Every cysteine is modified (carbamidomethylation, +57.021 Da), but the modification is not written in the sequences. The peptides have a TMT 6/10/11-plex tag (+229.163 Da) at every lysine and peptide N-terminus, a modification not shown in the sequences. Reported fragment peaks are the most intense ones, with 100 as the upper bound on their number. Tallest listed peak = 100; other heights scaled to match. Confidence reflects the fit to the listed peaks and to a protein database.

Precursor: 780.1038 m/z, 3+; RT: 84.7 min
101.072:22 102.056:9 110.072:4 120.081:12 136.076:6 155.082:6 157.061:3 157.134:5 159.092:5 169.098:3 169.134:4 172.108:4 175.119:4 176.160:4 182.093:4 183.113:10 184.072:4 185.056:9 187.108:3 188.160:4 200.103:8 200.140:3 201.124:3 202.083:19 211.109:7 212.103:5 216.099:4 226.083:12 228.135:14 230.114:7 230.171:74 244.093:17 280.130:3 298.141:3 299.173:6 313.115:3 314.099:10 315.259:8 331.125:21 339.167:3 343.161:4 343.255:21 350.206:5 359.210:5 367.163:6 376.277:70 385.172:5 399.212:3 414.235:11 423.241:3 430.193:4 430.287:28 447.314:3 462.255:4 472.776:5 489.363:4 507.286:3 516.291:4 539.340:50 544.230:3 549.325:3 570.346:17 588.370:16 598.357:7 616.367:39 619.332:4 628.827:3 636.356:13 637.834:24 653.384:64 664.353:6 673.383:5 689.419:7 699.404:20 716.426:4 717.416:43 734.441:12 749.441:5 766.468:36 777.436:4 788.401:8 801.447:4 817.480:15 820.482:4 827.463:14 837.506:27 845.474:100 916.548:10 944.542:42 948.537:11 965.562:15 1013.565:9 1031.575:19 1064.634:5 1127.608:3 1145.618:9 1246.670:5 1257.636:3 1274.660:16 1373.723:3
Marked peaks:
- y1, 376.277
- y2, 539.340
- y3, 653.384
- y4, 766.468
- y5, 837.506
- y6, 965.562
- y7, 1064.634
- b1, 343.255
- b2, 430.287
- b3, 616.367
- b4, 717.416
- b5, 845.474
- b6, 944.542
- b7, 1031.575
- b8, 1145.618
- b9, 1274.660
- b10, 1373.723
- y3-NH3, 636.356
- y4-NH3, 749.441
- y5-NH3, 820.482
- y6-NH3, 948.537
- b3-H2O, 598.357
- b4-H2O, 699.404
- b5-H2O, 827.463
- b7-H2O, 1013.565
- b8-H2O, 1127.608
- b9-NH3, 1257.636
- a1, 315.259
- a3, 588.370
- a4, 689.419
- a5, 817.480
- a6, 916.548
- a9, 1246.670
- VS-H2O internal, 169.098
- QA-CO internal, 172.108
- SN-H2O internal, 184.072
- VS internal, 187.108
- QA internal, 200.103
- QV-CO internal, 200.140
- SN internal, 202.083
- TQ-H2O internal, 212.103
- NE-CO internal, 216.099
- NE-H2O internal, 226.083
- QV internal, 228.135
- TQ internal, 230.114
- NE internal, 244.093
- VQA internal, 299.173
- SNE-H2O internal, 313.115
- SNE internal, 331.125
- NEV internal, 343.161
- VSNE internal, 430.193
- imm Q, 101.072
- imm E, 102.056
- imm Y, 136.076
- imm W, 159.092
- cleaved tag, 230.171
Possible peptides:
* LSWTQVSNEVQALNYK: 0.99
Calculated monoisotopic mass: 2337.2734 Da
Matched intensity: 79%
Bond coverage: 15 of 15
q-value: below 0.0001
From protein: Titin (Ttn, A2ASS6)
Observed mass: 2337.290 Da
Order taken from the database: none

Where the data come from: The analysed material came from Mus musculus. Experimental condition: material: skeletal muscle. The proteins had been digested by trypsin. The spectra were recorded on Q Exactive HF.